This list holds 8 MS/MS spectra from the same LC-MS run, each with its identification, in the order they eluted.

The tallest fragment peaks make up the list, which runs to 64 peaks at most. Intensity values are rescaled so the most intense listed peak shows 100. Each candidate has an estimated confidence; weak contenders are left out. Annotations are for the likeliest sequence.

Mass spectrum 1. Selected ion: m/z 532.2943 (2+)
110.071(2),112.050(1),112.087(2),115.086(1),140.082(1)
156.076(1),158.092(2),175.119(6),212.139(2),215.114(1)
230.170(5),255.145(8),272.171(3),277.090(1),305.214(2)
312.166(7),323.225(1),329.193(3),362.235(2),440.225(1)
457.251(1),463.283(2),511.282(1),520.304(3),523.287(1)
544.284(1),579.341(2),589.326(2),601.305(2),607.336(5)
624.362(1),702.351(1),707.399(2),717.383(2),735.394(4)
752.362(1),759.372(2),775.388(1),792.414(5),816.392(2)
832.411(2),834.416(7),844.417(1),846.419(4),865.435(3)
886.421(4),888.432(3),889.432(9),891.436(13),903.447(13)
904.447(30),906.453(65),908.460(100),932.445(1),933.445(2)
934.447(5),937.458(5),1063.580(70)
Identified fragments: 175.12 [y1 +R], 272.17 [y2 +P], 329.19 [y3 +G], 457.25 [y4 +Q], 544.28 [y5 +S], 601.31 [y6 +G], 702.35 [y7 +T], 362.24 [b1 +[TMTpro]-G], 463.28 [b2 +T], 520.30 [b3 +G], 607.34 [b4 +S], 735.39 [b5 +Q], 792.41 [b6 +G], 158.09 [y1-NH3], 255.15 [y2-NH3], 312.17 [y3-NH3], 440.23 [y4-NH3], 589.33 [b4-H2O], 717.38 [b5-H2O], 775.39 [b6-NH3], 579.34 [a4], 707.40 [a5], 523.29 [p-H2O^2], 1063.58 [p], 112.09 [immonium R-NH3], 305.21 [whole tag]
Sequence: [TMTpro]-GTGSQGPR (90%)
Formula: C37[13C]7H75N13[15N]2O15
Bonds covered: 7 of 7
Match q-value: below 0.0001
Observed mass: 1062.574 Da

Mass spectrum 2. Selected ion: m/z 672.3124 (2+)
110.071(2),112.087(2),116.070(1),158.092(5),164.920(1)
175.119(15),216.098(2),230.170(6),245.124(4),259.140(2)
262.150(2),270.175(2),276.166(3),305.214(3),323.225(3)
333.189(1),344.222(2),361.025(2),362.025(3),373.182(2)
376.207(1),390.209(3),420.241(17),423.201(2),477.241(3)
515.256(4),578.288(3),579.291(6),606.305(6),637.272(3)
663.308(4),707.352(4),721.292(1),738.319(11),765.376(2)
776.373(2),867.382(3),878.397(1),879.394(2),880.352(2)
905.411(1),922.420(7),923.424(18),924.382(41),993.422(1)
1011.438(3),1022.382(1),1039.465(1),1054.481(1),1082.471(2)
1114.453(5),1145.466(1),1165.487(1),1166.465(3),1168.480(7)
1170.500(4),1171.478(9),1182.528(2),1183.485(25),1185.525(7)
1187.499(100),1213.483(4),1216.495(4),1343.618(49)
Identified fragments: 175.12 [y1 +R], 262.15 [y2 +S], 333.19 [y3 +A], 390.21 [y4 +G], 477.24 [y5 +S], 637.27 [y6 +C[Carbamidomethyl]], 738.32 [y7 +T], 924.38 [y9 +GE], 420.24 [b1 +[TMTpro]-D], 606.31 [b3 +GE], 707.35 [b4 +T], 867.38 [b5 +C[Carbamidomethyl]], 1011.44 [b7 +SG], 1082.47 [b8 +A], 158.09 [y1-NH3], 245.12 [y2-NH3], 373.18 [y4-NH3], 721.29 [y7-NH3], 993.42 [b7-H2O], 1054.48 [a8], 663.31 [p-H2O^2], 1343.62 [p], 216.10 [int. SGA], 112.09 [immonium R-NH3], 305.21 [whole tag]
Sequence: [TMTpro]-DGETC[Carbamidomethyl]SGASR (99%)
Formula: C45[13C]7H87N15[15N]2O22S
Bonds covered: 8 of 9
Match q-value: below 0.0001
Observed mass: 1342.610 Da

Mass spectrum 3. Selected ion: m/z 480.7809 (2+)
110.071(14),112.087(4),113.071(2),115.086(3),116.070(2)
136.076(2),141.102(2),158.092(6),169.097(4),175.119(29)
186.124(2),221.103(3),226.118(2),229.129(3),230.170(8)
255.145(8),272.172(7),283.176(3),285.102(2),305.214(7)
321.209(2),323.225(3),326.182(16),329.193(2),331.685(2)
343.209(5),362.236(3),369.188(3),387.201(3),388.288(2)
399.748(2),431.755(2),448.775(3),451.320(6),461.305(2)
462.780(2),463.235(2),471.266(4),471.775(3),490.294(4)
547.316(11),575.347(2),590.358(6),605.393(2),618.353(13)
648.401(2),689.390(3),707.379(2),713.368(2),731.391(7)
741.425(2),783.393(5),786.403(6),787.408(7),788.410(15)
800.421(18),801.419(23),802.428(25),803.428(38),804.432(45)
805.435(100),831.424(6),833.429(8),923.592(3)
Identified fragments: 175.12 [y1 +R], 343.21 [y3 +PA], 471.27 [y5 +GA], 362.24 [b1 +[TMTpro]-G], 490.29 [b2 +Q], 547.32 [b3 +G], 618.35 [b4 +A], 158.09 [y1-NH3], 229.13 [y2-NH3], 326.18 [y3-NH3], 590.36 [a4], 471.78 [p-H2O^2], 112.09 [immonium R-NH3], 305.21 [whole tag]
Sequence: [TMTpro]-GQGAPAR (95%)
Formula: C34[13C]7H70N12[15N]2O12
Bonds covered: 5 of 6
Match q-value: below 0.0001
Observed mass: 959.547 Da

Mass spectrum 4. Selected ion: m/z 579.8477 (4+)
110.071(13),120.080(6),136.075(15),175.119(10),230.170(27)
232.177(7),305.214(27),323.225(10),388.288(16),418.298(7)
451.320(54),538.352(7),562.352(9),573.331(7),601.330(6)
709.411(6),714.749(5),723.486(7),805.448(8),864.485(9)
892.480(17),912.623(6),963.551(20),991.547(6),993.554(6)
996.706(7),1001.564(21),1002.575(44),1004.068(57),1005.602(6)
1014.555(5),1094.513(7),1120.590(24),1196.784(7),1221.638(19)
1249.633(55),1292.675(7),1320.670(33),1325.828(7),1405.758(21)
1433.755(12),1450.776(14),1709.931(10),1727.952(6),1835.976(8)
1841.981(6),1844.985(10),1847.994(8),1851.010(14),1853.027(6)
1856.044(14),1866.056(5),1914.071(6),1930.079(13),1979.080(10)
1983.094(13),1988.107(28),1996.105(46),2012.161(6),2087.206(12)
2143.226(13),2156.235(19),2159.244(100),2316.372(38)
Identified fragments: 451.32 [y1 +K[TMTpro]], 996.71 [y3 +LK[TMTpro]], 1196.78 [y5 +EA], 1325.83 [y6 +E], 1856.04 [y11], 805.45 [b4], 892.48 [b5 +S], 991.55 [b6 +V], 1120.59 [b7 +E], 1249.63 [b8 +E], 1320.67 [b9 +A], 1433.76 [b10 +L], 1866.06 [b11 +K[TMTpro]], 573.33 [b2-NH3], 864.49 [a5], 963.55 [a6], 1221.64 [a8], 1292.68 [a9], 1405.76 [a10], 2316.37 [p], 305.21 [whole tag]
Sequence: [TMTpro]-RESQSVEEALK[TMTpro]K[TMTpro] (99%)
Formula: C82[13C]21H177N21[15N]6O31
Bonds covered: 9 of 11
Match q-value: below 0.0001
Observed mass: 2315.362 Da

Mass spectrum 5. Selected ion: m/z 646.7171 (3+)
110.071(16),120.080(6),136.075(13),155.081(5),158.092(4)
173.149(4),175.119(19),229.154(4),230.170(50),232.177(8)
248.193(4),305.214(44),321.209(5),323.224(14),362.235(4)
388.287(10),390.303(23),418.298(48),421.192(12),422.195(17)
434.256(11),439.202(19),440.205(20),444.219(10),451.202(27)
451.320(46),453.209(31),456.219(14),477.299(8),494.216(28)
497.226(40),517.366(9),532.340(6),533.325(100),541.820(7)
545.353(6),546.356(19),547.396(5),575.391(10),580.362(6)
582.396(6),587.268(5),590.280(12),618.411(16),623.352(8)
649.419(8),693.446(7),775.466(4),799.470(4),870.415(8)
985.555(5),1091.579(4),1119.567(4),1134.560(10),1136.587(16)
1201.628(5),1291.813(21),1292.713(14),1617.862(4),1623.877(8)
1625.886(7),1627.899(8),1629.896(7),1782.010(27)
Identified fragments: 451.32 [y1 +K[TMTpro]], 580.36 [y2 +E], 693.45 [y3 +L], 985.56 [y5 +EY], 1201.63 [y7 +TD], 477.30 [b3^2 +[TMTpro]-K[TMTpro]TD], 541.82 [b4^2 +E], 623.35 [b5^2 +Y], 136.08 [immonium Y], 305.21 [whole tag]
Sequence: [TMTpro]-K[TMTpro]TDEYLEK[TMTpro] (90%)
Formula: C69[13C]21H147N13[15N]6O26
Bonds covered: 6 of 7
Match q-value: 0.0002
Observed mass: 1937.129 Da

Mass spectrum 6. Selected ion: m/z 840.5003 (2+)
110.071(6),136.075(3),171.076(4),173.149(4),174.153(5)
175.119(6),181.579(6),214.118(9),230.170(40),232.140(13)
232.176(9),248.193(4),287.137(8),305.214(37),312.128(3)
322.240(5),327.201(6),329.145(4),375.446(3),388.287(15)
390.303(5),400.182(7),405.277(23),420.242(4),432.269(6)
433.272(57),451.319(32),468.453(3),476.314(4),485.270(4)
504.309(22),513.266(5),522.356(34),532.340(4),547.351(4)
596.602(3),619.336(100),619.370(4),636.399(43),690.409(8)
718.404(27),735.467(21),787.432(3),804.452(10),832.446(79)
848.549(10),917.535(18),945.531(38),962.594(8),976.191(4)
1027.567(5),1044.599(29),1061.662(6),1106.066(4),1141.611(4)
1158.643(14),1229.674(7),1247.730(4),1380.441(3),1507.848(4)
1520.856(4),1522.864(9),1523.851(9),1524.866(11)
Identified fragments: 451.32 [y1 +K[TMTpro]], 522.36 [y2 +A], 636.40 [y3 +N], 735.47 [y4 +V], 848.55 [y5 +L], 962.59 [y6 +N], 1061.66 [y7 +V], 1247.73 [y9 +AD], 433.27 [b1 +[TMTpro]-Q], 504.31 [b2 +A], 619.34 [b3 +D], 718.40 [b4 +V], 832.45 [b5 +N], 945.53 [b6 +L], 1044.60 [b7 +V], 1158.64 [b8 +N], 1229.67 [b9 +A], 619.37 [y3-NH3], 1027.57 [b7-NH3], 1141.61 [b8-NH3], 405.28 [a1], 476.31 [a2], 690.41 [a4], 804.45 [a5], 917.54 [a6], 214.12 [int. VN], 327.20 [int. VNL], 329.15 [int. DVN], 400.18 [int. ADVN], 305.21 [whole tag]
Sequence: [TMTpro]-QADVNLVNAK[TMTpro] (99%)
Formula: C61[13C]14H128N16[15N]4O22
Bonds covered: 9 of 9
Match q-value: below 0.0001
Observed mass: 1678.986 Da

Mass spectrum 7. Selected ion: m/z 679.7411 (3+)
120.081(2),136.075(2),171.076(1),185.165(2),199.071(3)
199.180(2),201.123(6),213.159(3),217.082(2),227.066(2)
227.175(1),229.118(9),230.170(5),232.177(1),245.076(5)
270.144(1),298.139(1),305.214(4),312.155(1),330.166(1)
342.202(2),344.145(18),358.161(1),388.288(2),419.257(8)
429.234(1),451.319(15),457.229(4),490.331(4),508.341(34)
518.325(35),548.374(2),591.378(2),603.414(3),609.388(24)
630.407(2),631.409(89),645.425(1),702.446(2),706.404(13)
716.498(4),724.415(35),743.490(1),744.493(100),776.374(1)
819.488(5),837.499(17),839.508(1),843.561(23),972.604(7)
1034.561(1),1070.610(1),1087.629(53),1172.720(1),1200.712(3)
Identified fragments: 451.32 [y1 +K[TMTpro]], 508.34 [y2 +G], 609.39 [y3 +T], 724.42 [y4 +D], 837.50 [y5 +I], 419.26 [b1 +[TMTpro]-N], 518.33 [b2 +V], 631.41 [b3 +L], 744.49 [b4 +I], 843.56 [b5 +V], 972.60 [b6 +E], 1087.63 [b7 +D], 1200.71 [b8 +I], 591.38 [y3-H2O], 706.40 [y4-H2O], 819.49 [y5-H2O], 1070.61 [b7-NH3], 490.33 [a2], 603.41 [a3], 716.50 [a4], 1172.72 [a8], 185.17 [int. VL-CO], 199.07 [int. DT-H2O], 199.18 [int. LI-CO], 201.12 [int. VE-CO], 213.16 [int. VL], 217.08 [int. DT], 227.07 [int. ED-H2O], 227.18 [int. LI], 229.12 [int. VE], 245.08 [int. ED], 312.16 [int. IDT-H2O], 330.17 [int. IDT], 342.20 [int. IVE], 344.15 [int. VED], 358.16 [int. EDI], 457.23 [int. IVED], 305.21 [whole tag]
Sequence: [TMTpro]-NVLIVEDIIDTGK[TMTpro] (99%)
Formula: C79[13C]14H159N17[15N]4O28
Bonds covered: 12 of 12
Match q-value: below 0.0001
Observed mass: 2036.201 Da

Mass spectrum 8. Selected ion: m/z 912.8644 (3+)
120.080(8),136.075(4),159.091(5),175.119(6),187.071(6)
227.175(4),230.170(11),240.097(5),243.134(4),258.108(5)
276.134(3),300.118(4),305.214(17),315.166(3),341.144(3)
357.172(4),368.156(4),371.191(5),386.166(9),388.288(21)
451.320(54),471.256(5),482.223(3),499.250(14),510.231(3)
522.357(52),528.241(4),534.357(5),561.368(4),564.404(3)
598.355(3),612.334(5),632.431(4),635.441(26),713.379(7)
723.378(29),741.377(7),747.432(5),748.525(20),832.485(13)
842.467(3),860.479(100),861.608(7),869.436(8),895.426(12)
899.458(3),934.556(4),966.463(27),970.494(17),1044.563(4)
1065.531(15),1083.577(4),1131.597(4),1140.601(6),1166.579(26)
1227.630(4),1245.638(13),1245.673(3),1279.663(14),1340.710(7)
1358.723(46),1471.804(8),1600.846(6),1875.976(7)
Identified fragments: 451.32 [y1 +K[TMTpro]], 522.36 [y2 +A], 635.44 [y3 +L], 748.53 [y4 +L], 861.61 [y5 +I], 300.12 [b3 +[Acetyl]-AGE], 860.48 [b5 +QK[TMTpro]], 1044.56 [b7 +PS], 1131.60 [b8 +S], 1245.64 [b9 +N], 1358.72 [b10 +L], 1471.80 [b11 +L], 1600.85 [b12 +E], 1875.98 [b14 +QF], 842.47 [b5-H2O], 1227.63 [b9-H2O], 1340.71 [b10-H2O], 832.49 [a5], 187.07 [int. GE], 227.18 [int. LL], 240.10 [int. EQ-H2O], 243.13 [int. LE], 258.11 [int. EQ], 276.13 [int. QF], 315.17 [int. SNL], 371.19 [int. LEQ], 386.17 [int. PSSN], 499.25 [int. PSSNL], 561.37 [int. QK[TMTpro]], 612.33 [int. PSSNLL], 747.43 [int. GEQK[TMTpro]], 120.08 [immonium F], 305.21 [whole tag]
Sequence: [Acetyl]-AGEQK[TMTpro]PSSNLLEQFILLAK[TMTpro] (99%)
Formula: C112[13C]14H208N26[15N]4O36
Bonds covered: 13 of 18
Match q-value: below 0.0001
Observed mass: 2735.571 Da
Further peaks fit a co-eluting peptide: [TMTpro]-GYTSWAIGLSVADLAESIM[Oxidation]K[TMTpro] (3+, m/z 912.83): 598.36 [y2], 713.38 [b4], 899.46 [b5], 970.49 [b6], 1083.58 [b7], 1140.60 [b8]

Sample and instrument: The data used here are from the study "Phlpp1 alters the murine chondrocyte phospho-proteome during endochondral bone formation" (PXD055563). Organism: Mus musculus. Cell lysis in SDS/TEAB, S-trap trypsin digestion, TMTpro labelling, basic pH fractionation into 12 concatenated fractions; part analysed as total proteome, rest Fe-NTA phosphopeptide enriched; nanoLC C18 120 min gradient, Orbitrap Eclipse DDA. Sample details: material: chondrocytes; extract: total protein (unenriched); fraction: 05. Proteins were digested with trypsin.